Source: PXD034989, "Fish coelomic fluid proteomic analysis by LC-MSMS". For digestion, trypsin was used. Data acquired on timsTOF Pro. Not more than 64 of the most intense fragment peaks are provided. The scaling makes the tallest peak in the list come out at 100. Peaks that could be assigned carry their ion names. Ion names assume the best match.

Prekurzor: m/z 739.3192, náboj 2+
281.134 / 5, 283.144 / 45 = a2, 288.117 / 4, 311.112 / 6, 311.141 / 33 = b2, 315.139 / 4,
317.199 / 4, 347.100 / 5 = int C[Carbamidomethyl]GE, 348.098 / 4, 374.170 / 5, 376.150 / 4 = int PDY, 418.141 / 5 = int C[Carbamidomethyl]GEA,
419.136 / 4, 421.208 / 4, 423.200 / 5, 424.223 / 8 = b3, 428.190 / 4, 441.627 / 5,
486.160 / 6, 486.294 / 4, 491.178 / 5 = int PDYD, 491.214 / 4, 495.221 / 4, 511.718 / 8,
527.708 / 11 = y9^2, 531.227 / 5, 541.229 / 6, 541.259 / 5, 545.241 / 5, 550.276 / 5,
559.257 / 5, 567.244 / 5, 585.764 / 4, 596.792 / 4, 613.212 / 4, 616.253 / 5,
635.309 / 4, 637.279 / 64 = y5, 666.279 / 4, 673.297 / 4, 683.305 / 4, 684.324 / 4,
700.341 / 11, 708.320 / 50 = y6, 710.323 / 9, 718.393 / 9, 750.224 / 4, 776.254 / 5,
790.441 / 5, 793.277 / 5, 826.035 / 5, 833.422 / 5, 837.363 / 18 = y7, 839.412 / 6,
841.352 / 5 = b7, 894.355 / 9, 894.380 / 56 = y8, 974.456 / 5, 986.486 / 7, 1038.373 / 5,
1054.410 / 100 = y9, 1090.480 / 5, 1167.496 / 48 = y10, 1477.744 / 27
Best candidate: FYIC[Carbamidomethyl]GEAPDYDK (prob. 99%)
Error: +0.5 ppm
Matched intensity: 62%
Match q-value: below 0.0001
Source protein: glutathione transferase (LOC116040987, A0A8C9XAV3)
Residues: 40-51
Neutral mass: 1476.624 Da
Residues whose order the peaks leave open: F1-Y2, P8-K12